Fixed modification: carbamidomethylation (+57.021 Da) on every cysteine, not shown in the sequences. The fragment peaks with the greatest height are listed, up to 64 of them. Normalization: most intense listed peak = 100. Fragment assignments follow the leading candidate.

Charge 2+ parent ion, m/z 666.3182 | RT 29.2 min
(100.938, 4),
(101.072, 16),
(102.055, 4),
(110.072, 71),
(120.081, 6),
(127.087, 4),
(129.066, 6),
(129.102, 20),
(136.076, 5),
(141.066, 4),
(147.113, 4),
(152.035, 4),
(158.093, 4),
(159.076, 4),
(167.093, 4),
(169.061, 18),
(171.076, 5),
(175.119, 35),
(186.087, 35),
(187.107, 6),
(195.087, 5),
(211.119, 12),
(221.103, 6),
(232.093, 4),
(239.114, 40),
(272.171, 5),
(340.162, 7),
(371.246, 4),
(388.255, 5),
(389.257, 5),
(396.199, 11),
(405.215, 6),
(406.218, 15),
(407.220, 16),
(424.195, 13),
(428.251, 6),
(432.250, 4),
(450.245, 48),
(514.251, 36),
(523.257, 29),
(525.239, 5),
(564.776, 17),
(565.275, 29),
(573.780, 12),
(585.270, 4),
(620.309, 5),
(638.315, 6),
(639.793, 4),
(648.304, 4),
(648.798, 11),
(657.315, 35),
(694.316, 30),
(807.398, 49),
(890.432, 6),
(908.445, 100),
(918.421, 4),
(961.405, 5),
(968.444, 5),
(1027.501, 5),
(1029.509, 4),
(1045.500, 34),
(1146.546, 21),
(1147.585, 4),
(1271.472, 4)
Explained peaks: 101.072 is imm(Q), 102.055 is imm(E), 110.072 is imm(H), 120.081 is imm(F), 158.093 is a2, 169.061 is b2-NH3, 175.119 is y1, 186.087 is b2, 211.119 is internal-TH-CO, 221.103 is internal-TH-H2O, 239.114 is internal-TH, 340.162 is internal-THT, 396.199 is a4, 424.195 is b4, 450.245 is y3, 514.251 is y8-H2O^2+, 523.257 is y8^2+, 525.239 is b5, 564.776 is y9-H2O^2+, 565.275 is y4, 573.780 is y9^2+, 620.309 is b6-H2O, 638.315 is b6, 657.315 is precursor-H2O^2+, 694.316 is y5, 807.398 is y6, 890.432 is y7-H2O, 908.445 is y7, 1027.501 is y8-H2O, 1045.500 is y8, 1146.546 is y9
Interpretation: GQTHTLEDFQR
Match confidence: confident
Not ruled out: none
PTMs: none | Elemental formula: C56H86N18O20 | Theoretical neutral mass: 1330.6266 Da | Cleavages seen: 8 of 10 | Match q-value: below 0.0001 | Protein: 3-hydroxyacyl-CoA dehydrogenase type-2 (HSD17B10, Q99714) | Residues whose order the peaks leave open: G1-Q2, F9-Q10

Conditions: Sampled organism(s): Homo sapiens. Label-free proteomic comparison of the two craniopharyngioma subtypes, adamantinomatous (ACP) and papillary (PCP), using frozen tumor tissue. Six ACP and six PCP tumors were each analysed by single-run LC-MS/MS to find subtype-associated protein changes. Frozen tumor tissue digested with trypsin; label-free nanoLC-MS/MS on Ultimate 3000 RSLC with EASY-Spray C18 50 cm column coupled to Q Exactive Plus, data-dependent top-15 HCD acquisition. Conditions of this sample: material: tumor tissue; clinical group: papillary craniopharyngioma. Proteolysis was carried out with trypsin. The instrument in this experiment was Q Exactive Plus; ions were fragmented by HCD.